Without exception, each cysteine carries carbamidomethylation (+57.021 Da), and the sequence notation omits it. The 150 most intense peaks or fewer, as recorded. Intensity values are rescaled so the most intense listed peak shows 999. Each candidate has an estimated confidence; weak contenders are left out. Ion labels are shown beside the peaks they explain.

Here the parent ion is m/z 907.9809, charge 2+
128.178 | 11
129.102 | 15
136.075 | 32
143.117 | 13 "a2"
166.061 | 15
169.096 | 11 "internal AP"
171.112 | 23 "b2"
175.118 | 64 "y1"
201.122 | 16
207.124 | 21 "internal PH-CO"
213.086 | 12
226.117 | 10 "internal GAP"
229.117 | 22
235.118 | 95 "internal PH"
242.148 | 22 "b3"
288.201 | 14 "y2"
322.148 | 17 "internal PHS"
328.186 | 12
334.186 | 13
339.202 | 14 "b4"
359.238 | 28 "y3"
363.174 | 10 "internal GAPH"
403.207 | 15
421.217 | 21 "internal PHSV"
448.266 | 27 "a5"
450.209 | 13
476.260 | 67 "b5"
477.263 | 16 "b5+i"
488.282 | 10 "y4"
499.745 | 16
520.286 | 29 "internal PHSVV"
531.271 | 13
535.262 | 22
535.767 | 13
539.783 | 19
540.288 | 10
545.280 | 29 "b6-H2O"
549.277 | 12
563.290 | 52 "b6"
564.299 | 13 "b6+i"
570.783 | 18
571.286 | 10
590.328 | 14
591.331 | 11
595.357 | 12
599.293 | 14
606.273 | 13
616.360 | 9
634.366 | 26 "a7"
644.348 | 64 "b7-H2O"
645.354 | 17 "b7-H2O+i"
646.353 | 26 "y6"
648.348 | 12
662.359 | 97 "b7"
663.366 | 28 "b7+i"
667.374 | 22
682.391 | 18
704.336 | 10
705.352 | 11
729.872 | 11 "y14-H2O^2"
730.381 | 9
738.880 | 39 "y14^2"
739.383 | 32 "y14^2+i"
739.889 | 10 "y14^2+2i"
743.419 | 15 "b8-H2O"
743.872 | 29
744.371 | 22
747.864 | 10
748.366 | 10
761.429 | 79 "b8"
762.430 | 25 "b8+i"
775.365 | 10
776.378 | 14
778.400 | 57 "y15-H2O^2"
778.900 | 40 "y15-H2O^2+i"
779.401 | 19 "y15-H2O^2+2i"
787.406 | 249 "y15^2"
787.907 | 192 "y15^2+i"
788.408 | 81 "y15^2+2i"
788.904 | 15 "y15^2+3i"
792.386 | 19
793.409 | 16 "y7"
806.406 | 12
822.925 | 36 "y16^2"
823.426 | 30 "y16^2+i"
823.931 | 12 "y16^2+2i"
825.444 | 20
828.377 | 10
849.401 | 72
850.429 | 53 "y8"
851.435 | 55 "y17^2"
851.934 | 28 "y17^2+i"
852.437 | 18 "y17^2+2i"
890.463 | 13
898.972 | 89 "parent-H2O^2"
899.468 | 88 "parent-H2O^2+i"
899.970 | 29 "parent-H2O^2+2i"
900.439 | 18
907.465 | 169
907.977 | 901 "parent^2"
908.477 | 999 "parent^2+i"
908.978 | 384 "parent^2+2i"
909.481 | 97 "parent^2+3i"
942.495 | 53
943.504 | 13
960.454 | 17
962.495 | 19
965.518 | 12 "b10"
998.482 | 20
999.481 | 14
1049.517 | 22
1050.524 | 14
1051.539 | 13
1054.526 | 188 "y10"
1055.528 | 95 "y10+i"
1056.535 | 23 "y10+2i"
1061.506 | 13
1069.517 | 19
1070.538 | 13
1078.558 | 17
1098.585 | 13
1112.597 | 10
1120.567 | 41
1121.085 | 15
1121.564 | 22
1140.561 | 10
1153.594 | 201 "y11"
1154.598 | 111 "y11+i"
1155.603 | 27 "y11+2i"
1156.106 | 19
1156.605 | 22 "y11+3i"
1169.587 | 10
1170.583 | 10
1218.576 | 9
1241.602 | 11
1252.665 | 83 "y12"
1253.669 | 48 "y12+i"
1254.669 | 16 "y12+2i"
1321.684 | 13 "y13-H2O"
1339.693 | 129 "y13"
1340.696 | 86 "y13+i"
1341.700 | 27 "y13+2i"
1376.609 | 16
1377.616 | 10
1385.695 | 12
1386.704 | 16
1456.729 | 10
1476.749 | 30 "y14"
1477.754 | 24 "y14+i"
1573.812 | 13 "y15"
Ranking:
#1 IGAPHSVVFGGFSAEALR, probability 0.99
Error: -0.1 ppm; Explained intensity: 81%; Measured neutral mass: 1813.947 Da; Order taken from the database: F9-G10, S13-A14

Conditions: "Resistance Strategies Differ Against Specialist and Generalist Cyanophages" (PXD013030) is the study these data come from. Sample conditions: organism: Synechococcus; treatment: cyanophage infection. Peptides were produced with trypsin as the protease. Recorded with HCD fragmentation (instrument: Q Exactive).